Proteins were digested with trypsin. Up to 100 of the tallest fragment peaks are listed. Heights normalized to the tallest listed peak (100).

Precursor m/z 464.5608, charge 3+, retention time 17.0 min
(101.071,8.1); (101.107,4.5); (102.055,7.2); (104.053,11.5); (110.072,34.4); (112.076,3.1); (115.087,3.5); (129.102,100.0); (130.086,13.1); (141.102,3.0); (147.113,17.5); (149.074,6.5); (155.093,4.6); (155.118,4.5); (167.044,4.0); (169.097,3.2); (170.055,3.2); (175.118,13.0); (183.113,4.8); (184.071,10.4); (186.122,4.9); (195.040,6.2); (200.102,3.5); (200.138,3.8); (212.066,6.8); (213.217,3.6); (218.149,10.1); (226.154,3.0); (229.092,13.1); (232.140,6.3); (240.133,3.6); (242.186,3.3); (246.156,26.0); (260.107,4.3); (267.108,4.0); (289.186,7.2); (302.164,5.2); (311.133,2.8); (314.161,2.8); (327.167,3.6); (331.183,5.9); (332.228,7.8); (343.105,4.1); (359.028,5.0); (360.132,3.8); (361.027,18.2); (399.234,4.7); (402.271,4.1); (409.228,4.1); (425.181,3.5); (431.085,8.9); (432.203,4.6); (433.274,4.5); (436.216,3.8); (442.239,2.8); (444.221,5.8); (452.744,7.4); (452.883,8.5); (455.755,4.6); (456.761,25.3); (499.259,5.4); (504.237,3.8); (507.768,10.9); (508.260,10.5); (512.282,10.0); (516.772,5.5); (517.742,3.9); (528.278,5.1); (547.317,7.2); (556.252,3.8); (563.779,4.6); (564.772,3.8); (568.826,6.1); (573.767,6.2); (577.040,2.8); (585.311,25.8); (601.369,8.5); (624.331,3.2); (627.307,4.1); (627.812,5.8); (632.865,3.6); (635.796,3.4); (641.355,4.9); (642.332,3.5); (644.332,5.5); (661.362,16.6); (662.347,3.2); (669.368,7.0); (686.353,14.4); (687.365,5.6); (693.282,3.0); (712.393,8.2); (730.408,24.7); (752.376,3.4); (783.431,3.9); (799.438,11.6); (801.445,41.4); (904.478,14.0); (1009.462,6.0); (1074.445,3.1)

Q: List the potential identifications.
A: NNMQSGVNNTK(cam)K
Conf.: probable, 90%

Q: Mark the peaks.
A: 147.113 -> y1, 332.228 -> y2, 433.274 -> y3, 547.317 -> y4, 661.362 -> y5, 331.183 -> y5 2+, 409.228 -> y7 2+, 904.478 -> y8, 452.744 -> y8 2+, 516.772 -> y9 2+, 229.092 -> b2, 360.132 -> b3, 129.102 -> y1-H2O, 130.086 -> y1-NH3, 644.332 -> y5-NH3, 799.438 -> y7-H2O, 507.768 -> y9-H2O 2+, 508.260 -> y9-NH3 2+, 212.066 -> b2-NH3, 343.105 -> b3-NH3, 101.071 -> Imm-Q, 101.107 -> Imm-K, 104.053 -> Imm-M

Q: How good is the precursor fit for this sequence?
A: Calc. m/z 464.5614, error -1.2 ppm.

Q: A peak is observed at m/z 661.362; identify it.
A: The ion y5 accounts for m/z 661.362: the last 5 residues (NNTKK), charge 1+.